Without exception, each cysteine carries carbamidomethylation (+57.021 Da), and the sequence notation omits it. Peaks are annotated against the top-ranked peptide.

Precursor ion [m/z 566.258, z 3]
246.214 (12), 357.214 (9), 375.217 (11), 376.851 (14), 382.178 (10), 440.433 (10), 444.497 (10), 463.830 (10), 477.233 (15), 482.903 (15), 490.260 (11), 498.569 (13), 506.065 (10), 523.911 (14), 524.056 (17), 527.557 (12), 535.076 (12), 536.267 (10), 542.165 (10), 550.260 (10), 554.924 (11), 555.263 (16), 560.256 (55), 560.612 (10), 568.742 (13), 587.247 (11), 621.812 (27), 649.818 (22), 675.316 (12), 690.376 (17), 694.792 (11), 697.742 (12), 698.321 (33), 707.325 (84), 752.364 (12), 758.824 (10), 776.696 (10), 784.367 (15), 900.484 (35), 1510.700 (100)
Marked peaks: 357.214 = y(3)-H2O, 375.217 = y(3), 490.260 = y(4), 560.256 = prec-H2O(3+), 568.742 = b(11)(2+), 649.818 = y(12)(2+), 698.321 = y(13)-H2O(2+), 707.325 = y(13)(2+), 752.364 = y(15)-CH4SO(2+), 784.367 = y(15)(2+), 900.484 = y(8), 1510.700 = y(14)
Possible identities:
#1 EGPN[+0.9840]GGM[+15.9949]HPNKADEVK, confident, 98%
Mods: deamidation on N4 and oxidation on M7
Chemical formula: C69H109N21O27S
Backbone bonds with an ion: 8 of 15
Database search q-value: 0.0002
Protein match: Peptidyl-prolyl cis-trans isomerase (CCNA_03751, A0A0H3CFU0)
Location: 65-80
Order taken from the database: G5-H8, P9-K11, E14-K16

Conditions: The sample is from Caulobacter vibrioides NA1000. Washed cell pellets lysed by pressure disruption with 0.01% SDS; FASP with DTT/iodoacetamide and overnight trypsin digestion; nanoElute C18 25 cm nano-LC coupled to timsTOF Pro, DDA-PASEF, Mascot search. Experimental condition: strain: NA1000; material: whole cells. The peptides result from digestion with trypsin. What were the spectra measured on? timsTOF Pro.